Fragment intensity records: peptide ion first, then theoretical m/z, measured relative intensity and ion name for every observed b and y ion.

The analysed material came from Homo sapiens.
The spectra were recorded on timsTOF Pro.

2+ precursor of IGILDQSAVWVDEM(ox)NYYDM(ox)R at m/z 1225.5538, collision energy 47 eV
1553.604 353 (y11)
1426.721 284 (b13)
1367.524 304 (y10)
1268.456 313 (y9)
1182.652 578 (b11)
1153.429 676 (y8)
1083.583 284 (b10)
1024.386 157 (y7)
897.504 274 (b9)
877.351 255 (y6)
798.436 431 (b8)
763.308 637 (y5)
727.398 225 (b7)
640.366 725 (b6)
600.245 999 (y4)
512.308 401 (b5)
437.181 392 (y3)
397.281 284 (b4)
322.154 783 (y2)
284.197 588 (b3)

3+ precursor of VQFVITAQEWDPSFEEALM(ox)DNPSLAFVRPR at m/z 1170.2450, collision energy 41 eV
1641.300 292 (y28++)
1567.766 248 (y27++)
1518.232 372 (y26++)
1461.690 385 (y25++)
1411.166 267 (y24++)
1375.648 434 (y23++)
1311.618 292 (y22++)
1247.097 478 (y21++)
1202.620 279 (b10)
1154.057 652 (y20++)
1096.544 124 (y19++)
1048.017 93 (y18++)
1016.541 130 (b9)
887.499 136 (b8)
801.925 385 (y14++)
759.440 310 (b7)
709.864 298 (y12++)
688.403 366 (b6)
636.346 428 (y11++)
587.355 366 (b5)
578.833 565 (y10++)
521.811 459 (y9++)
474.271 534 (b4)
375.203 999 (b3)
272.172 620 (y2)
228.134 589 (b2)

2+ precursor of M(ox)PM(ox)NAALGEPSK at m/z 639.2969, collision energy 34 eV
1131.481 349 (b11)
1044.449 746 (b10)
886.463 951 (y9)
818.354 590 (b8)
761.332 759 (b7)
630.346 301 (y6)
577.211 674 (b5)
517.262 722 (y5)
234.145 999 (y2)

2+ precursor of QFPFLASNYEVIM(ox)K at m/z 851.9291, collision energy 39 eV
1427.724 342 (y12)
1330.671 424 (y11)
1197.557 657 (b10)
1183.603 698 (y10)
1070.519 643 (y9)
999.482 424 (y8)
912.450 520 (y7)
798.407 753 (y6)
704.377 520 (b6)
635.343 410 (y5)
633.340 684 (b5)
520.255 999 (b4)
506.301 643 (y4)
407.232 917 (y3)
294.148 712 (y2)
276.134 616 (b2)

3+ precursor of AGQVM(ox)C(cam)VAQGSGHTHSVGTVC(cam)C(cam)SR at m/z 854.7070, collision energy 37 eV
1457.637 174 (y13)
1263.557 209 (y11)
1153.498 625 (y21++)
1105.476 400 (b11)
1103.964 391 (y20++)
1030.446 756 (y19++)
1025.450 200 (y9)
961.423 565 (b9)
950.431 460 (y18++)
938.418 556 (y8)
900.897 478 (y17++)
890.896 669 (b18++)
865.378 625 (y16++)
862.386 678 (b17++)
839.350 903 (y7)
833.364 556 (b8)
801.349 530 (y15++)
782.328 261 (y6)
772.838 130 (y14++)
769.335 295 (b15++)
762.327 391 (b7)
729.322 999 (y13++)
700.812 191 (y12++)
681.281 469 (y5)
663.259 643 (b6)
632.282 400 (y11++)
582.212 434 (y4)
581.758 96 (y10++)
503.228 417 (b5)
422.182 582 (y3)
356.193 695 (b4)
257.124 539 (b3)

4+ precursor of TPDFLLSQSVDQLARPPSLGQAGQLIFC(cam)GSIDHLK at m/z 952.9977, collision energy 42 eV
1302.688 475 (y11)
1254.148 695 (b24++)
1189.603 439 (y10)
1161.608 122 (b22++)
1126.089 755 (b21++)
1088.562 585 (b10)
1076.519 487 (y9)
1062.060 840 (b20++)
1021.030 707 (y19++)
989.494 695 (b9)
929.451 609 (y8)
902.462 292 (b8)
836.439 597 (b15++)
769.420 122 (y7)
715.877 792 (y12++)
687.371 268 (b6)
651.847 999 (y11++)
595.305 487 (y10++)
574.287 877 (b5)
538.763 889 (y9++)
512.283 755 (y4)
461.203 146 (b4)
397.256 341 (y3)